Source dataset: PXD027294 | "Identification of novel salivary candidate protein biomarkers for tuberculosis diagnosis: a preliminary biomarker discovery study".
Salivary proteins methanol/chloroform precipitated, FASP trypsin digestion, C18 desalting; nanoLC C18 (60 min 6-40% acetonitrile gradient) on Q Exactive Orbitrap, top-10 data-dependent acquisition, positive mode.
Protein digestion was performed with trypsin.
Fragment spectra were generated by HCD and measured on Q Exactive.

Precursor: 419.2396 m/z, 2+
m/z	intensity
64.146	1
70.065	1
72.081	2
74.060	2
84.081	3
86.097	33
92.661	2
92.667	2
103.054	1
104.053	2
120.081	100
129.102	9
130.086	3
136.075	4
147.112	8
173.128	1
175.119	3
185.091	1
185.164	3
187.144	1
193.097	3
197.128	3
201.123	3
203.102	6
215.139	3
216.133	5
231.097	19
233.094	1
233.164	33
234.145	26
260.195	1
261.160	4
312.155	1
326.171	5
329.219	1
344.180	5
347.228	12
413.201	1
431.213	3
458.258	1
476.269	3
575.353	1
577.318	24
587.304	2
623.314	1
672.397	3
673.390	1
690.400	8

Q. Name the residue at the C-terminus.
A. K = lysine.

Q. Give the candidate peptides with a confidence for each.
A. FLTEISK (confidence 0.99)

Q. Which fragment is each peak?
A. {"Imm-T": 74.060, "Imm-K-NH3": 84.081, "Imm-L/I": 86.097, "Imm-F": 120.081, "y1-H2O": 129.102, "y1-NH3": 130.086, "y1": 147.112, "internal-IS-CO": 173.128, "internal-LT-CO": 187.144, "internal-LT-H2O": 197.128, "internal-IS": 201.123, "internal-TE-CO": 203.102, "internal-LT": 215.139, "y2-H2O": 216.133, "internal-TE": 231.097, "a2": 233.164, "y2": 234.145, "b2": 261.160, "internal-LTE-H2O": 326.171, "y3-H2O": 329.219, "internal-LTE": 344.180, "y3": 347.228, "internal-TEIS": 431.213, "y4-H2O": 458.258, "y4": 476.269, "y5": 577.318, "y6-H2O": 672.397, "y6": 690.400}

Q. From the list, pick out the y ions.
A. y1, y2, y3, y4, y5 and y6.

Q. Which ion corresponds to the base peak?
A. Peak at m/z 120.081, assigned Imm-F: the immonium ion of phenylalanine.

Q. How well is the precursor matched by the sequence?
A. Since the calculated m/z is 419.2395, the error works out to +0.3 ppm.

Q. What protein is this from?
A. Serpin B13 (SERPINB13, Q9UIV8), residues 89 to 95.